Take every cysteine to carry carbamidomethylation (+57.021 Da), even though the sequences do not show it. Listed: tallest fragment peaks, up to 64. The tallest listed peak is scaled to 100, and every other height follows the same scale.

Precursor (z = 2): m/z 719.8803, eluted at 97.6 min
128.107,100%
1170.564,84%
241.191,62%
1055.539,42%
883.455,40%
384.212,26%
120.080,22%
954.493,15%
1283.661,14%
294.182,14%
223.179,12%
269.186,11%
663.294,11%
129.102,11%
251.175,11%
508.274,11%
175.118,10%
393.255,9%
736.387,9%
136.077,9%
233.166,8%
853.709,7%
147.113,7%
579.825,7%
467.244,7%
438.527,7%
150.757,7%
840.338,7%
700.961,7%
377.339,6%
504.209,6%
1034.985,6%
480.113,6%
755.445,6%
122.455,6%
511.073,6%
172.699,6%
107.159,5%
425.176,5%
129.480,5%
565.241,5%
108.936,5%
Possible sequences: {"(ac)-LLDTAFDLDVFK": "firm"}
Theoretical neutral mass: 1437.7391 Da
Share of listed intensity explained: 75%
Bonds covered: 10 of 11
Precursor neutral mass: 1437.746 Da
Order not fixed by the main ion series: D7-L8
Fragment ions:
* 147.113 = y1
* 294.182 = y2
* 393.255 = y3
* 508.274 = y4
* 736.387 = y6
* 883.455 = y7
* 954.493 = y8
* 1055.539 = y9
* 1170.564 = y10
* 1283.661 = y11
* 269.186 = b2
* 384.212 = b3
* 129.102 = y1-H2O
* 251.175 = b2-H2O
* 467.244 = b4-H2O
* 128.107 = a1
* 241.191 = a2
* 120.080 = immonium F

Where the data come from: The sample material stems from Homo sapiens. Enzyme: trypsin. Fragmentation method: HCD.